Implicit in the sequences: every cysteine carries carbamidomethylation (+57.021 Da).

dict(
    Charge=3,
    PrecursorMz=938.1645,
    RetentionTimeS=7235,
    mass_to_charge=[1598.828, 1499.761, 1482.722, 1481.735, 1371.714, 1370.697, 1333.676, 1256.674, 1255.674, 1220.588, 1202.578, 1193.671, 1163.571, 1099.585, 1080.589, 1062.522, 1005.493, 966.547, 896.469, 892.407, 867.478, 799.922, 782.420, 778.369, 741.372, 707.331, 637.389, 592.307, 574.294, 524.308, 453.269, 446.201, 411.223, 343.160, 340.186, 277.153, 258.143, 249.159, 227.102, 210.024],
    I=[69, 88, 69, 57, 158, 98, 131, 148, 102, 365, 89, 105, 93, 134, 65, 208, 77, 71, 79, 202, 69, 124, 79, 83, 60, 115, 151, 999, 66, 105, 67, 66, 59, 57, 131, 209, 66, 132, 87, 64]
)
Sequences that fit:
- LAPELLTEVNLGGTAIGTGINADPGYQK, probability 99%
Modified residues: none
Molecular formula: C124H202N32O42
Precursor error: +2.2 ppm
Explained intensity: 67%
Bonds covered: 16 of 27
Source protein: Aspartate ammonia-lyase (aspA, Q9HTD7)
Location: 222-249
Organism: Pseudomonas aeruginosa
Neutral mass: 2811.472 Da
Ions assigned:
592.307 → y5
707.331 → y6
778.369 → y7
892.407 → y8
1005.493 → y9
1062.522 → y10
1163.571 → y11
1220.588 → y12
1333.676 → y13
411.223 → b4
524.308 → b5
637.389 → b6
867.478 → b8
966.547 → b9
1080.589 → b10
1193.671 → b11
258.143 → y2-NH3
1202.578 → y12-H2O
227.102 → int PE
340.186 → int PEL
343.160 → int EVN
446.201 → int PGYQ
453.269 → int PELL

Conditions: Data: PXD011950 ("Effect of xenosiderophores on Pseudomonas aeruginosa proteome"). The sample analysed here came from Pseudomonas aeruginosa PAO1. The sample was digested using trypsin. Acquisition was done on Q Exactive.